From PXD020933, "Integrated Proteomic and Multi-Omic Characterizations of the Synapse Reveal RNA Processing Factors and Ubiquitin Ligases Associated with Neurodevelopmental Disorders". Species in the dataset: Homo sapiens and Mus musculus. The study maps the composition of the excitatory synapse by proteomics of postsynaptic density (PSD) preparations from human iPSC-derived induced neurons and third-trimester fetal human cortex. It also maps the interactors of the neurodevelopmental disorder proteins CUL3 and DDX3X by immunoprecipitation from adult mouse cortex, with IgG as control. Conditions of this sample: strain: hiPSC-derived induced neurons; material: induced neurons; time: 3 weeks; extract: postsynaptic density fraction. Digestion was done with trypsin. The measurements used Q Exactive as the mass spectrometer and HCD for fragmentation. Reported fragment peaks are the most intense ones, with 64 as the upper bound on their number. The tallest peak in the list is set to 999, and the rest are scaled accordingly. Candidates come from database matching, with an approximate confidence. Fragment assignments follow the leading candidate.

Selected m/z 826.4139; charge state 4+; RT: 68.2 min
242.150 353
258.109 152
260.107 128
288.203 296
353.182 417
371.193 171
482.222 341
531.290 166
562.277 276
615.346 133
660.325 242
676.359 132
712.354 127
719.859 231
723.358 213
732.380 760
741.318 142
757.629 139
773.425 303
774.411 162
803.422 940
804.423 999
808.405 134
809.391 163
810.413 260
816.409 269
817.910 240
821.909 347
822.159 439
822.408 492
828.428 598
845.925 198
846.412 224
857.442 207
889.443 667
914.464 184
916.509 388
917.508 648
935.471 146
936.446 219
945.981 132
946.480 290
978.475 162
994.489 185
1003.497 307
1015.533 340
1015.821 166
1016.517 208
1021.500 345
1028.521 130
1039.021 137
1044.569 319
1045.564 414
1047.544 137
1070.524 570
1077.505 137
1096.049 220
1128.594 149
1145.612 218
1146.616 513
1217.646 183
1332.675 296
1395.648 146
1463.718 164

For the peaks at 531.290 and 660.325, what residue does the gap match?
Difference 129.035, in line with glutamate (E) (residue mass 129.043).

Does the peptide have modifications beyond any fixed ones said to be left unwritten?
Reportable modification: yes; oxidation on M16.

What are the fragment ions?
y2 288.203 | y4 531.290 | y5 660.325 | y6 773.425 | y10²⁺ 615.346 | y13²⁺ 810.413 | y14²⁺ 845.925 | y15²⁺ 889.443 | y16²⁺ 945.981 | y17²⁺ 1003.497 | y18²⁺ 1039.021 | y19²⁺ 1096.049 | y21³⁺ 816.409 | y24³⁺ 935.471 | y25³⁺ 978.475 | b2 242.150 | y15-CH4SO²⁺ 857.442 | y17-H2O²⁺ 994.489 | b3-NH3 353.182 | b4-NH3 482.222 | b6-H2O 723.358 | b12-NH3 1395.648 | precursor-H2O⁴⁺ 821.909 | precursor-NH3⁴⁺ 822.159 | LQE internal 371.193 | precursor-NH3⁴⁺ M+1 822.408 | y16²⁺ M+1 946.480

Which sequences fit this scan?
QLQELEDKQNADISAM[Oxidation]QDTINKLENELR
Probability: 0.99
Lower-ranked matches: none
Further peaks fit a co-eluting peptide: SVMDATQIAGLNC[Carbamidomethyl]LR (2+, m/z 824.91): y4 562.277 | y6 732.380 | y7 803.422 | y8 916.509 | y9 1044.569 | y10 1145.612